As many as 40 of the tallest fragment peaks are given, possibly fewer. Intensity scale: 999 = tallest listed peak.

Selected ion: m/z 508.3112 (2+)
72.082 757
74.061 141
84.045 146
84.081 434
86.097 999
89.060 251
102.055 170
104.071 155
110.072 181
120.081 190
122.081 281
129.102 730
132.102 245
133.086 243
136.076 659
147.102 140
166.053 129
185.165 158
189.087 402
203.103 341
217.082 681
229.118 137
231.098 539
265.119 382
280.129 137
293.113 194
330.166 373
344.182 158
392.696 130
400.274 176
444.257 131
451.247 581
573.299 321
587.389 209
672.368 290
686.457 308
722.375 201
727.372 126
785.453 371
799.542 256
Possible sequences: {"SELVQKAKL": "confident"}
PTMs: none | Formula: C45H82N12O14 | Precursor mass error: +0.5 ppm | Bond coverage: 4 of 8 | Neutral mass: 1014.608 Da
Peak identities: 72.08 (imm V), 84.05 (imm E-H2O), 84.08 (imm K-NH3), 86.10 (imm L/I), 102.06 (imm E), 132.10 (y1), 189.09 (a2), 217.08 (b2), 330.17 (b3), 400.27 (y7 2+), 587.39 (y5), 686.46 (y6), 799.54 (y7)

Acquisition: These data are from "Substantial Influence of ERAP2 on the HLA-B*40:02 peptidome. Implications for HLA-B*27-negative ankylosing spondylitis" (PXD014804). Sample organism: Homo sapiens. The sample: strain: HMy2.C1R transfected with HLA-B*40:02; material: B lymphoblastoid cells; extract: HLA class I-bound peptides (W6/32 immunoaffinity, acid elution). These are peptides measured without any protease digest. Instrument: Q Exactive; fragmentation: HCD.